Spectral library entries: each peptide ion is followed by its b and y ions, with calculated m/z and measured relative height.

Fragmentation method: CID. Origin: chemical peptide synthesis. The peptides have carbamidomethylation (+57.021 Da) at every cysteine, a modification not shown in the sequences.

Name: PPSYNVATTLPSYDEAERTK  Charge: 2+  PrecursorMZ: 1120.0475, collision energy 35
404.262	48	y3
445.208	73	b4
533.304	32	y4
559.251	62	b5
598.283	7	y10 2+
604.341	86	y5
654.825	7	y11 2+
658.320	186	b6
705.349	10	y12 2+
729.357	90	b7
733.384	305	y6
830.404	84	b8
840.926	6	y15 2+
848.411	82	y7
931.452	47	b9
1011.474	44	y8
1022.995	64	y18 2+
1044.536	135	b10
1046.995	70	b19 2+
1098.506	173	y9
1141.589	3	b11
1195.559	999	y10
1228.621	4	b12
1308.643	236	y11
1391.684	32	b13
1409.691	206	y12
1506.711	171	b14
1510.738	246	y13
1581.776	291	y14
1635.754	23	b15
1680.844	72	y15
1706.791	5	b16
1794.887	37	y16
1835.833	18	b17
1957.950	18	y17

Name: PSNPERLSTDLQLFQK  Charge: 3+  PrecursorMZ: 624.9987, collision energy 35
185.092	15	b2
268.166	5	y4 2+
275.171	16	y2
299.135	59	b3
332.195	6	y5 2+
341.169	15	b6 2+
396.188	6	b4
397.711	12	b7 2+
422.240	48	y3
441.227	31	b8 2+
446.250	5	y7 2+
491.751	18	b9 2+
496.774	14	y8 2+
525.230	10	b5
535.324	72	y4
540.290	31	y9 2+
549.265	145	b10 2+
596.832	48	y10 2+
605.807	74	b11 2+
663.382	61	y5
669.836	100	b12 2+
674.883	35	y11 2+
681.331	14	b6
726.378	65	b13 2+
739.404	27	y12 2+
776.466	119	y6
787.930	999	y13 2+
794.416	30	b7
799.912	41	b14 2+
844.952	807	y14 2+
863.942	58	b15 2+
881.448	36	b8
888.468	581	y15 2+
891.493	48	y7
982.495	7	b9
992.541	31	y8
1079.573	13	y9
1097.522	13	b10
1192.657	4	y10
1210.606	9	b11
1338.665	4	b12
1451.749	1	b13
1598.817	1	b14

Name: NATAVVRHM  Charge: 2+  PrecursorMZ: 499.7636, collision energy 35
150.058	11	y1
186.087	220	b2
287.117	280	y2
287.135	280	b3
321.181	49	y5 2+
356.700	73	y6 2+
356.709	73	b7 2+
358.172	96	b4
407.224	903	y7 2+
425.238	396	b8 2+
442.742	517	y8 2+
443.218	517	y3
457.241	176	b5
542.287	663	y4
556.309	63	b6
641.355	586	y5
712.392	999	y6
712.410	999	b7
813.440	485	y7
849.469	97	b8
884.477	12	y8

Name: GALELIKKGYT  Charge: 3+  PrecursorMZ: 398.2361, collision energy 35
120.066	1	y1
129.066	42	b2
234.626	1	y4 2+
242.150	7	b3
283.129	1	y2
298.674	4	y5 2+
340.150	1	y3
363.231	2	b7 2+
371.193	3	b4
411.758	18	y7 2+
468.245	4	y4
476.279	123	y8 2+
484.277	3	b5
532.821	999	y9 2+
537.321	6	b10 2+
568.340	11	y10 2+
596.340	2	y5
597.361	3	b6
709.424	1	y6
725.456	1	b7
822.508	2	y7
853.551	1	b8

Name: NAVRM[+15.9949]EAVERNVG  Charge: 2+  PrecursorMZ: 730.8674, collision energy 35
285.156	76	b3
289.151	33	y3
337.185	12	y6 2+
359.171	4	b6 2+
437.225	20	y8 2+
441.257	222	b4
444.224	28	b8 2+
445.252	894	y4
508.745	65	b9 2+
574.294	166	y5
586.796	522	b10 2+
588.793	43	y10 2+
638.327	137	y11 2+
643.817	383	b11 2+
673.363	238	y6
693.351	308	b12 2+
717.335	503	b6
744.400	999	y7
788.372	77	b7
873.442	185	y8
887.440	327	b8
1016.483	781	b9
1020.478	184	y9
1172.584	7	b10

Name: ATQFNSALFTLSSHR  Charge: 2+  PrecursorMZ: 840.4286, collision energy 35
301.151	35	b3
312.178	124	y2
399.210	303	y3
424.225	24	y7 2+
448.219	79	b4
486.242	710	y4
516.285	66	y9 2+
559.801	46	y10 2+
562.262	125	b5
599.326	523	y5
649.294	134	b6
690.357	435	y12 2+
700.374	999	y6
720.331	532	b7
754.386	352	y13 2+
804.910	296	y14 2+
833.415	106	b8
847.442	762	y7
960.526	827	y8
980.484	152	b9
1031.563	711	y9
1081.531	88	b10
1118.595	828	y10
1194.615	94	b11
1232.638	512	y11
1281.647	74	b12
1368.679	174	b13
1379.707	295	y12
1505.738	99	b14
1507.765	82	y13

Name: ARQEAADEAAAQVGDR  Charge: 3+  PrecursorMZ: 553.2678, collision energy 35
175.119	49	y1
228.146	12	b2
243.127	1	b4 2+
278.646	61	b5 2+
287.651	58	y5 2+
290.146	240	y2
314.164	21	b6 2+
323.169	72	y6 2+
347.167	896	y3
356.204	8	b3
358.688	78	y7 2+
371.678	34	b7 2+
394.206	64	y8 2+
436.199	172	b8 2+
446.236	554	y4
458.728	26	y9 2+
471.717	501	b9 2+
485.247	47	b4
507.236	759	b10 2+
516.241	24	y10 2+
542.755	458	b11 2+
556.284	14	b5
574.294	510	y5
587.278	4	y12 2+
606.784	930	b12 2+
627.321	80	b6
645.331	588	y6
656.318	999	b13 2+
684.829	653	b14 2+
716.369	359	y7
742.342	170	b15 2+
742.348	170	b7
787.406	74	y8
871.390	61	b8
916.448	4	y9
942.428	99	b9
1013.465	75	b10
1031.475	4	y10
1084.502	33	b11

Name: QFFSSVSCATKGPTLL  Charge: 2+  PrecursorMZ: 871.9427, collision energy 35
245.186	6	y2
276.134	38	b2
346.234	9	y3
423.203	129	b3
443.286	155	y4
500.308	476	y5
510.235	64	b4
524.279	27	y10 2+
597.267	63	b5
617.329	4	y12 2+
622.292	9	b11 2+
628.403	621	y6
696.335	294	b6
699.330	73	b13 2+
729.451	344	y7
734.379	151	y14 2+
749.853	490	b14 2+
783.367	276	b7
800.488	213	y8
806.395	999	b15 2+
807.913	260	y15 2+
943.398	87	b8
960.518	277	y9
1014.435	130	b9
1047.550	967	y10
1115.483	356	b10
1146.619	168	y11
1233.651	141	y12
1243.578	717	b11
1300.599	194	b12
1320.683	204	y13
1467.751	122	y14
1498.699	41	b14

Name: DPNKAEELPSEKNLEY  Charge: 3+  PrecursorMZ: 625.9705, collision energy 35
182.081	32	y1
213.087	2	b2
228.116	1	b4 2+
311.124	9	y2
327.130	1	b3
328.156	1	b6 2+
333.676	1	y5 2+
392.677	11	b7 2+
398.198	1	y6 2+
424.208	3	y3
441.714	5	y7 2+
449.219	100	b8 2+
455.225	5	b4
490.240	287	y8 2+
497.746	21	b9 2+
526.262	6	b5
538.251	11	y4
541.262	11	b10 2+
546.782	34	y9 2+
605.783	15	b11 2+
611.304	5	y10 2+
655.305	4	b6
666.346	11	y5
669.830	10	b12 2+
675.825	1	y11 2+
711.343	3	y12 2+
726.852	13	b13 2+
775.391	4	y13 2+
783.394	134	b14 2+
784.347	64	b7
795.388	9	y6
832.412	4	y14 2+
847.915	999	b15 2+
882.420	15	y7
897.431	140	b8
979.473	78	y8
994.484	1	b9
1081.516	1	b10
1092.557	1	y9
1210.559	2	b11
1221.600	1	y10

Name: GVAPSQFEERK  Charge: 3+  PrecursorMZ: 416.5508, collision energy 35
147.113	2	y1
152.111	1	y2 2+
157.097	113	b2
216.632	1	y3 2+
228.134	63	b3
303.214	6	y2
325.187	2	b4
432.257	1	y3
462.233	9	y7 2+
510.759	342	y8 2+
546.278	999	y9 2+
561.299	3	y4
595.812	1	y10 2+
836.426	1	y6
923.458	1	y7
945.431	2	b9

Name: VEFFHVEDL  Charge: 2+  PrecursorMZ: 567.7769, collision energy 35
229.118	445	b2
247.129	219	y2
330.661	3	b5 2+
376.171	84	y3
376.187	84	b3
380.187	3	y6 2+
380.195	3	b6 2+
444.716	26	b7 2+
453.721	90	y7 2+
475.240	58	y4
502.230	670	b8 2+
518.243	24	y8 2+
523.255	43	b4
612.299	110	y5
660.314	111	b5
759.367	262	y6
759.382	262	b6
888.425	532	b7
906.436	999	y7
1003.452	248	b8
1035.478	58	y8